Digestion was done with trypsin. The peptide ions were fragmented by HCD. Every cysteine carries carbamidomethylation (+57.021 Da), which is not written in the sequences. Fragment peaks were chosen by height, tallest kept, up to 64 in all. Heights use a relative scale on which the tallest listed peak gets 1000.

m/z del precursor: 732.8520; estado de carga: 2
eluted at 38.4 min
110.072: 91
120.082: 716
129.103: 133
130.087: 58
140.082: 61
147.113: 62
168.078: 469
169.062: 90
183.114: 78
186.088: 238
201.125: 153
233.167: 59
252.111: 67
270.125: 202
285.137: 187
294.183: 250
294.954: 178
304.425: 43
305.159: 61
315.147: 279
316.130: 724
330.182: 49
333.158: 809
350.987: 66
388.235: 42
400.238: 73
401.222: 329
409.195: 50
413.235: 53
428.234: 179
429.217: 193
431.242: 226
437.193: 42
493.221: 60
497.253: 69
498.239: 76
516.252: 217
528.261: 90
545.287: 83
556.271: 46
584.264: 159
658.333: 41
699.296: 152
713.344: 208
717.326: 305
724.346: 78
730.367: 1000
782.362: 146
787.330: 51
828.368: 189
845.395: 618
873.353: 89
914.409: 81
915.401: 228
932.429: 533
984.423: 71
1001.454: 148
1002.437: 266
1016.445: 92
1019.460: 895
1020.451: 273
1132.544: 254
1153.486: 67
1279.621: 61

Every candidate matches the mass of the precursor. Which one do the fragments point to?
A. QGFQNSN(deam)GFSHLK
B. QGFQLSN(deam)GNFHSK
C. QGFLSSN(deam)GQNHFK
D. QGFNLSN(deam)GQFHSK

C, QGFLSSN(deam)GQNHFK. The counts of b and y ions that match are 5 for A, 5 for B, 12 for C and 5 for D.

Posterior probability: 0.98
Fragment assignments: 147.11 (y1) | 294.18 (y2) | 431.24 (y3) | 545.29 (y4) | 730.37 (y6) | 845.40 (y7) | 932.43 (y8) | 1019.46 (y9) | 1132.54 (y10) | 1279.62 (y11) | 186.09 (b2) | 333.16 (b3) | 129.10 (y1-H2O) | 130.09 (y1-NH3) | 413.24 (y3-H2O) | 528.26 (y4-NH3) | 713.34 (y6-NH3) | 828.37 (y7-NH3) | 914.41 (y8-H2O) | 915.40 (y8-NH3) | 1001.45 (y9-H2O) | 1002.44 (y9-NH3) | 168.08 (b2-H2O) | 169.06 (b2-NH3) | 315.15 (b3-H2O) | 316.13 (b3-NH3) | 428.23 (b4-H2O) | 429.22 (b4-NH3) | 516.25 (b5-NH3) | 717.33 (b7-H2O) | 1016.45 (b10-H2O) | 305.16 (a3) | 183.11 (internal LS-H2O) | 201.13 (internal LS) | 252.11 (internal NH) | 285.14 (internal HF) | 437.19 (internal GQNH) | 110.07 (H immonium) | 120.08 (F immonium)